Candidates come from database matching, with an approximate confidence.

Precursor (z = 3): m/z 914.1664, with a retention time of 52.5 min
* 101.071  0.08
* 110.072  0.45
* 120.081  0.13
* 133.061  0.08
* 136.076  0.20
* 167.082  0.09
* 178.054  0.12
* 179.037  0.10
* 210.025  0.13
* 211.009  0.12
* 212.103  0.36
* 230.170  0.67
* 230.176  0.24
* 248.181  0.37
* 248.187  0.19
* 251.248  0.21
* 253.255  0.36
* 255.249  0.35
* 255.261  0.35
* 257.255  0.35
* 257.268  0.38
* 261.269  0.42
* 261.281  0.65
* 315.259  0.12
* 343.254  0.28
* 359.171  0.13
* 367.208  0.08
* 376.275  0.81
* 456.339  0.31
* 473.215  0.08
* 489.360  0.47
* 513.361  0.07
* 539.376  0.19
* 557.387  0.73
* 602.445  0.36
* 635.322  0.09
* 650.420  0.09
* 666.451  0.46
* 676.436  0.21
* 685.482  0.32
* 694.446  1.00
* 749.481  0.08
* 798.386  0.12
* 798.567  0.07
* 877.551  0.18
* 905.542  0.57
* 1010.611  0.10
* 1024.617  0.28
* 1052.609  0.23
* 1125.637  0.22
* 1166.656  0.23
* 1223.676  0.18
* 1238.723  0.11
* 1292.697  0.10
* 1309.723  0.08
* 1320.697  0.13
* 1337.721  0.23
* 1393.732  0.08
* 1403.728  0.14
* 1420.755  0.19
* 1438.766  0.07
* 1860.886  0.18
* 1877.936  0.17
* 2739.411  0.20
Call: [+229.1629]-IITHPNFNGNTLDN[-17.0265]DIM[+15.9949]LIK[+229.1629] (moderate)
Peaks accounted for:
* 101.071  0.08 = ?
* 110.072  0.45 = imm. H
* 120.081  0.13 = imm. F
* 133.061  0.08 = ?
* 136.076  0.20 = ?
* 167.082  0.09 = ?
* 178.054  0.12 = ?
* 179.037  0.10 = ?
* 210.025  0.13 = ?
* 211.009  0.12 = ?
* 212.103  0.36 = internal PN
* 230.170  0.67 = intact tag
* 230.176  0.24 = ?
* 248.181  0.37 = ?
* 248.187  0.19 = ?
* 251.248  0.21 = ?
* 253.255  0.36 = ?
* 255.249  0.35 = ?
* 255.261  0.35 = ?
* 257.255  0.35 = ?
* 257.268  0.38 = ?
* 261.269  0.42 = ?
* 261.281  0.65 = ?
* 315.259  0.12 = a1
* 343.254  0.28 = b1
* 359.171  0.13 = internal PNF
* 367.208  0.08 = ?
* 376.275  0.81 = y1
* 456.339  0.31 = b2
* 473.215  0.08 = internal PNFN
* 489.360  0.47 = y2
* 513.361  0.07 = ?
* 539.376  0.19 = b3-H2O
* 557.387  0.73 = b3
* 602.445  0.36 = y3
* 635.322  0.09 = ?
* 650.420  0.09 = ?
* 666.451  0.46 = a4
* 676.436  0.21 = b4-H2O
* 685.482  0.32 = y4-CH4SO
* 694.446  1.00 = b4
* 749.481  0.08 = y4
* 798.386  0.12 = ?
* 798.567  0.07 = y5-CH4SO
* 877.551  0.18 = a6
* 905.542  0.57 = b6
* 1010.611  0.10 = y7-CH4SO
* 1024.617  0.28 = a7
* 1052.609  0.23 = b7
* 1125.637  0.22 = y8-CH4SO
* 1166.656  0.23 = b8
* 1223.676  0.18 = b9
* 1238.723  0.11 = y9-CH4SO
* 1292.697  0.10 = ?
* 1309.723  0.08 = a10
* 1320.697  0.13 = b10-NH3
* 1337.721  0.23 = b10
* 1393.732  0.08 = ?
* 1403.728  0.14 = ?
* 1420.755  0.19 = b11-H2O
* 1438.766  0.07 = b11
* 1860.886  0.18 = ?
* 1877.936  0.17 = ?
* 2739.411  0.20 = ?

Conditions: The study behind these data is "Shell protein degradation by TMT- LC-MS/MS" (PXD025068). The sample under study is from Spondylus gaederopus. Sample details: material: shell powder; extract: intracrystalline proteins, acid-soluble and acid-insoluble matrix combined; treatment: artificial ageing by heating at 110 °C; tmt channels: heating times 0, 1, 2, 4, 8, 16, 24, 48, 96, 240 h plus blank. The protease here was trypsin. MS instrument: Q Exactive HF.